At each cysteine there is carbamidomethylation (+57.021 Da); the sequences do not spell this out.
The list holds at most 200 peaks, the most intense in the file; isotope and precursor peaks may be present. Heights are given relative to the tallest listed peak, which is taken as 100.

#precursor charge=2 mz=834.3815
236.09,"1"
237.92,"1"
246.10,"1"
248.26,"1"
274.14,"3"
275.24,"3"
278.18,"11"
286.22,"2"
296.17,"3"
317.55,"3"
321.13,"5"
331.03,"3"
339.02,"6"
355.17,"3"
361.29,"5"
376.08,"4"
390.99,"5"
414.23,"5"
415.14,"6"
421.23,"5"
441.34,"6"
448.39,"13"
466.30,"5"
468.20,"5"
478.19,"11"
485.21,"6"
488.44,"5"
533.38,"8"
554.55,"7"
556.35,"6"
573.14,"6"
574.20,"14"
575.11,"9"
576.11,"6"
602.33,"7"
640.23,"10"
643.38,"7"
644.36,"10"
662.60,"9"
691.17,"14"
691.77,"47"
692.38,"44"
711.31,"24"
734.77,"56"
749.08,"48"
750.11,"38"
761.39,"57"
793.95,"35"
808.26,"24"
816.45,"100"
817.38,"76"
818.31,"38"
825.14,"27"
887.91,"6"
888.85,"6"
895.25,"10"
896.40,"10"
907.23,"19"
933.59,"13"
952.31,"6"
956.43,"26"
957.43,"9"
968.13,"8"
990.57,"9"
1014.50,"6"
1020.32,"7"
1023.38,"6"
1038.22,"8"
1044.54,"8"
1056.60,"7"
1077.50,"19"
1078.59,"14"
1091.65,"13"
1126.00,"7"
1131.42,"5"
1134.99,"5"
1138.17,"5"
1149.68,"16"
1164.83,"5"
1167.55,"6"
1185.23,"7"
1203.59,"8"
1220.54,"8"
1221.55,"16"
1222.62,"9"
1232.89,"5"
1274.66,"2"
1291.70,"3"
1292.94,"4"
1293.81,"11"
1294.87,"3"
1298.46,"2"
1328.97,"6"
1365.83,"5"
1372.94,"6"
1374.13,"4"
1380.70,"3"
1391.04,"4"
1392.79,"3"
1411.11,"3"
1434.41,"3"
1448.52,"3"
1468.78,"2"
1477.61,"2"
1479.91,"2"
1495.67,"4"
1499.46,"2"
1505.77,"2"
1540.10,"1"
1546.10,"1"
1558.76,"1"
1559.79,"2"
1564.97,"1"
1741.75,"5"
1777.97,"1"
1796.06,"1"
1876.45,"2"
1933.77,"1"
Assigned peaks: 278.18 -> y(2) | 448.39 -> y(4) | 761.39 -> y(7) | 933.59 -> y(9) | 1077.50 -> y(11) | 1221.55 -> y(13) | 376.08 -> b(4) | 907.23 -> b(11) | 1220.54 -> b(14) | 1274.66 -> y(14)-H2O | 1448.52 -> y(16)-H2O | 573.14 -> b(7)-H2O | 574.20 -> b(7)-NH3 | 825.14 -> precursor-H2O^2 | 1078.59 -> y(11)+i | 1222.62 -> y(13)+i
Assignment: NSSSAGSGSGDPSEGLPR(+6.02)
Confidence: firm
Could also be: none
Mods: a heavy SILAC label on R18
Chemical formula: C58[13C]6H104N22O30
Theoretical neutral mass: 1666.7490 Da
Share of listed intensity explained: 19%
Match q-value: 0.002
Protein: DDB1- and CUL4-associated factor 11 (DCAF11, Q8TEB1)
Taxon: Homo sapiens
Observed mass: 1666.748 Da
Residues whose order the peaks leave open: N1-S4, G6-S7, G8-S9, G10-D11, P12-E14, G15-L16, P17-R18

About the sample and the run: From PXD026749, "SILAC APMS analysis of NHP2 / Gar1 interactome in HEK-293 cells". The sample was taken from Homo sapiens. The sample: strain: HEK293 Flp-In T-REx; material: GFP-Trap immunoprecipitate from whole-cell extract; treatment: doxycycline induction of GFP-tagged bait; time: 3 h induction; extract: SDS-PAGE gel slices, in-gel trypsin digest; mixed silac conditions: parental control cells (light), GFP-NHP2 (medium), GFP-GAR1 (heavy). Enzyme: trypsin. Which instrument? LTQ Orbitrap Elite. MS2 resolution: low (0.5 m/z tolerance).